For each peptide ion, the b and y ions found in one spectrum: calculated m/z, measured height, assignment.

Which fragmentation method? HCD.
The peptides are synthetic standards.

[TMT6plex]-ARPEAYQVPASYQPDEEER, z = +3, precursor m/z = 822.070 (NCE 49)
| 175.119 | 999 | y1
| 229.158 | 83 | b2++
| 277.684 | 52 | b3++
| 301.207 | 354 | b1
| 304.162 | 656 | y2
| 342.206 | 728 | b4++
| 377.724 | 219 | b5++
| 433.204 | 302 | y3
| 457.308 | 302 | b2
| 459.256 | 250 | b6++
| 523.285 | 364 | b7++
| 554.361 | 31 | b3
| 562.247 | 572 | y4
| 572.819 | 42 | b8++
| 677.274 | 104 | y5
| 683.404 | 489 | b4
| 754.441 | 229 | b5
| 774.326 | 281 | y6
| 917.504 | 375 | b6
| 1045.563 | 239 | b7
| 1065.448 | 21 | y8
| 1144.631 | 31 | b8
| 1152.480 | 52 | y9
| 1223.517 | 42 | y10
| 1320.570 | 73 | y11

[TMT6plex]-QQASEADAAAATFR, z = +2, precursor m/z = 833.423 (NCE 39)
| 175.119 | 420 | y1
| 322.187 | 100 | y2
| 358.229 | 649 | b1
| 423.235 | 80 | y3
| 486.287 | 430 | b2
| 494.272 | 80 | y4
| 557.324 | 310 | b3
| 565.309 | 70 | y5
| 636.346 | 80 | y6
| 644.357 | 170 | b4
| 707.383 | 999 | y7
| 773.399 | 200 | b5
| 822.410 | 60 | y8
| 844.436 | 80 | b6
| 893.448 | 150 | y9
| 959.463 | 330 | b7
| 1022.490 | 40 | y10
| 1030.500 | 120 | b8
| 1101.537 | 100 | b9
| 1109.522 | 100 | y11
| 1172.574 | 60 | b10
| 1180.559 | 110 | y12
| 1243.612 | 20 | b11
| 1308.618 | 70 | y13

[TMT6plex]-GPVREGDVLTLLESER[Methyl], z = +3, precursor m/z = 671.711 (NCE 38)
| 189.135 | 380 | y1
| 287.192 | 50 | b1
| 318.177 | 20 | y2
| 320.211 | 80 | b4++
| 384.732 | 30 | b5++
| 405.209 | 170 | y3
| 413.243 | 10 | b6++
| 470.756 | 999 | b7++
| 483.313 | 80 | b3
| 520.290 | 80 | b8++
| 534.252 | 100 | y4
| 576.832 | 100 | b9++
| 627.356 | 180 | b10++
| 647.336 | 150 | y5
| 683.898 | 210 | b11++
| 740.440 | 100 | b12++
| 760.420 | 90 | y6
| 804.962 | 100 | b13++
| 848.478 | 30 | b14++
| 861.468 | 120 | y7
| 863.970 | 20 | y15++
| 912.999 | 30 | b15++
| 940.505 | 20 | b7
| 974.552 | 60 | y8
| 1039.573 | 10 | b8
| 1073.620 | 140 | y9
| 1245.668 | 20 | y11
| 1253.705 | 10 | b10
| 1374.711 | 10 | y12

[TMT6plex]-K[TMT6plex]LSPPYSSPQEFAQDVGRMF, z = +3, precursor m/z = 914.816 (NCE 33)
| 166.086 | 32 | y1
| 294.218 | 64 | b1++
| 297.127 | 32 | y2
| 350.760 | 177 | b2++
| 394.276 | 999 | b3++
| 442.802 | 129 | b4++
| 453.228 | 48 | y3
| 491.328 | 64 | b5++
| 510.249 | 306 | y4
| 572.860 | 644 | b6++
| 587.428 | 258 | b1
| 609.318 | 725 | y5
| 616.376 | 741 | b7++
| 659.892 | 838 | b8++
| 700.512 | 258 | b2
| 708.419 | 32 | b9++
| 712.835 | 322 | y12++
| 724.345 | 242 | y6
| 772.448 | 322 | b10++
| 787.544 | 758 | b3
| 836.969 | 387 | b11++
| 852.403 | 242 | y7
| 910.503 | 113 | b12++
| 923.440 | 403 | y8
| 946.022 | 113 | b13++
| 978.451 | 354 | y17++
| 1010.051 | 32 | b14++
| 1067.565 | 113 | b15++
| 1070.509 | 403 | y9
| 1144.713 | 81 | b6
| 1199.551 | 290 | y10
| 1231.745 | 129 | b7
| 1318.777 | 226 | b8
| 1327.610 | 97 | y11
| 1424.663 | 387 | y12
| 1511.695 | 81 | y13
| 1598.727 | 48 | y14

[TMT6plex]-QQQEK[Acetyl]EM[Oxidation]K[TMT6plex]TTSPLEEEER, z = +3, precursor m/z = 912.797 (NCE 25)
| 175.119 | 589 | y1
| 304.162 | 999 | y2
| 358.229 | 260 | b1
| 433.204 | 240 | y3
| 486.287 | 140 | b2
| 562.247 | 280 | y4
| 743.389 | 220 | b4
| 773.919 | 160 | b8++
| 774.409 | 450 | y11++
| 824.442 | 150 | b9++
| 847.927 | 300 | y12++
| 874.966 | 280 | b10++
| 901.426 | 360 | y7
| 918.482 | 500 | b11++
| 988.458 | 180 | y8
| 997.501 | 250 | y14++
| 1042.537 | 250 | b6
| 1062.022 | 120 | y15++
| 1088.072 | 230 | b14++
| 1089.506 | 170 | y9
| 1152.593 | 220 | b15++
| 1217.115 | 430 | b16++
| 1281.636 | 320 | b17++

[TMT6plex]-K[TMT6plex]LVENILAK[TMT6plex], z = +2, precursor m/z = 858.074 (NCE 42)
| 376.276 | 679 | y1
| 447.313 | 549 | y2
| 464.815 | 150 | b4++
| 521.837 | 480 | b5++
| 560.397 | 320 | y3
| 578.379 | 110 | b6++
| 587.428 | 999 | b1
| 634.921 | 40 | b7++
| 670.439 | 20 | b8++
| 673.481 | 120 | y4
| 700.512 | 480 | b2
| 787.524 | 150 | y5
| 799.581 | 320 | b3
| 916.567 | 140 | y6
| 928.623 | 300 | b4
| 1015.635 | 120 | y7
| 1042.666 | 629 | b5
| 1128.719 | 130 | y8
| 1155.750 | 220 | b6
| 1268.834 | 160 | b7
| 1339.871 | 70 | b8

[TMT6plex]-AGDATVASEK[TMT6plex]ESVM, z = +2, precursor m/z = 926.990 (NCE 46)
| 301.207 | 230 | b1
| 358.229 | 90 | b2
| 473.256 | 999 | b3
| 544.293 | 270 | b4
| 645.341 | 420 | b5
| 694.893 | 20 | b10++
| 744.409 | 190 | b6
| 815.446 | 130 | b7
| 822.459 | 40 | y5
| 902.478 | 40 | b8
| 1031.521 | 30 | b9

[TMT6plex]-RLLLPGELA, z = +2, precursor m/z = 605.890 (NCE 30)
| 203.139 | 130 | y2
| 363.265 | 60 | b4++
| 386.271 | 20 | b1
| 411.792 | 70 | b5++
| 440.303 | 50 | b6++
| 486.256 | 240 | y5
| 499.355 | 10 | b2
| 504.824 | 999 | b7++
| 561.366 | 699 | b8++
| 599.340 | 40 | y6
| 612.439 | 70 | b3
| 725.523 | 250 | b4
| 879.598 | 30 | b6
| 1008.640 | 220 | b7

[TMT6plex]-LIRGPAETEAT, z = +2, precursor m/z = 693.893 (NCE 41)
| 120.066 | 358 | y1
| 191.103 | 168 | y2
| 320.145 | 11 | y3
| 343.254 | 526 | b1
| 383.760 | 42 | b5++
| 419.279 | 158 | b6++
| 421.193 | 11 | y4
| 456.338 | 389 | b2
| 483.800 | 757 | b7++
| 534.324 | 368 | b8++
| 598.845 | 999 | b9++
| 612.439 | 147 | b3
| 634.364 | 168 | b10++
| 669.461 | 42 | b4
| 718.325 | 11 | y7
| 766.514 | 11 | b5
| 775.347 | 21 | y8
| 837.551 | 42 | b6
| 931.448 | 42 | y9
| 966.593 | 147 | b7
| 1044.532 | 84 | y10
| 1067.641 | 53 | b8
| 1196.684 | 116 | b9

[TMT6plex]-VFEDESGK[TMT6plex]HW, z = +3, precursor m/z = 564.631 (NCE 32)
| 205.097 | 110 | y1
| 329.239 | 90 | b1
| 342.156 | 240 | y2
| 378.721 | 40 | y4++
| 422.237 | 220 | y5++
| 476.307 | 80 | b2
| 486.759 | 160 | y6++
| 544.272 | 40 | y7++
| 605.350 | 170 | b3
| 675.869 | 999 | b8++
| 682.328 | 120 | y9++
| 720.377 | 619 | b4
| 744.398 | 240 | b9++
| 756.435 | 60 | y4
| 843.467 | 110 | y5
| 849.419 | 250 | b5
| 936.451 | 70 | b6
| 972.510 | 60 | y6
| 993.473 | 40 | b7
| 1087.537 | 30 | y7